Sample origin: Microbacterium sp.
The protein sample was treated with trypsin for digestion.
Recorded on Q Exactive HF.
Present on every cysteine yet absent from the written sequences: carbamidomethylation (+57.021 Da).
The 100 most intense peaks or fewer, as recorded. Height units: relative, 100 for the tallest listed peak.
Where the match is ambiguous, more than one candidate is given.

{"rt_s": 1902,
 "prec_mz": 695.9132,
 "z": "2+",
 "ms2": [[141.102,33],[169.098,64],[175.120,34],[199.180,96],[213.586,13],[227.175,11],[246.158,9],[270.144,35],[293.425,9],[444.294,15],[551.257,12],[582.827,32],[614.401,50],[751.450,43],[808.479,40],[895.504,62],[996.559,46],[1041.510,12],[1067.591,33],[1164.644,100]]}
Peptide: LLPATSGHGIVVAR (prob. 99%)
Modifications: none; Chemical formula: C62H107N19O17; Precursor mass error: +1.9 ppm; Bonds covered: 10 of 13; Order not shown by the fragments: G9-I10
Peak identities: 1164.64 -> y12; 199.18 -> a2; 169.10 -> PA internal; 895.50 -> y9; 614.40 -> y6; 996.56 -> y10; 751.45 -> y7; 808.48 -> y8; 270.14 -> PAT internal; 175.12 -> y1; 1067.59 -> y11; 141.10 -> PA-CO internal; 582.83 -> y12++; 444.29 -> y4; 551.26 -> PATSGH internal; 227.18 -> b2; 246.16 -> y2